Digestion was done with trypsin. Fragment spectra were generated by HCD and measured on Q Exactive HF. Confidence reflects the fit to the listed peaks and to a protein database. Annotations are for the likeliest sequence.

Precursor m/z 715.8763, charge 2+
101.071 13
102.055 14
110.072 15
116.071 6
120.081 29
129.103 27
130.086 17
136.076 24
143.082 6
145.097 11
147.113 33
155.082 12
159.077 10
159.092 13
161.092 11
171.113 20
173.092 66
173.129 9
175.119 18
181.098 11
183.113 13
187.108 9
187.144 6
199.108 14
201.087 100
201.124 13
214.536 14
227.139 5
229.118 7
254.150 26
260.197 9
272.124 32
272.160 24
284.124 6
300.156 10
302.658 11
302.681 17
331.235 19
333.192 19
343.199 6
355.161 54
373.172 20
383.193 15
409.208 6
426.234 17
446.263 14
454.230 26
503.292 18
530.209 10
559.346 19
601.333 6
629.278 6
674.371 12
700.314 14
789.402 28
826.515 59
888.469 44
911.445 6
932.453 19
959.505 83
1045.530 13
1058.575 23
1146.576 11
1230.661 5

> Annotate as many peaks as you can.
147.113 (y1) | 260.197 (y2) | 331.235 (y3) | 446.263 (y4) | 559.346 (y5) | 674.371 (y6) | 789.402 (y7) | 888.469 (y8) | 959.505 (y9) | 1058.575 (y10) | 1230.661 (y12) | 201.087 (b2) | 272.124 (b3) | 373.172 (b4) | 129.103 (y1-H2O) | 130.086 (y1-NH3) | 355.161 (b4-H2O) | 454.230 (b5-H2O) | 173.092 (a2) | 171.113 (int(VA)) | 173.129 (int(TV-CO)) | 183.113 (int(TV-H2O)) | 201.124 (int(TV)) | 229.118 (int(DL)) | 254.150 (int(ATV-H2O)) | 272.160 (int(ATV)) | 300.156 (int(LDA)) | 343.199 (int(ATVA)) | 102.055 (imm. E)

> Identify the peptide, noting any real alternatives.
AEATVAVDDLDAIK
Reliability: 99%

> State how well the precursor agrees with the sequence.
The m/z calculates to 715.8723, so the error is +5.6 ppm.

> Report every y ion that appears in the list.
y1, y2, y3, y4, y5, y6, y7, y8, y9, y10 and y12.

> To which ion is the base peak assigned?
You are looking at b2 at m/z 201.087, which corresponds to the first 2 residues (AE), charge 1+.

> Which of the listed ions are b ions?
b2, b3 and b4.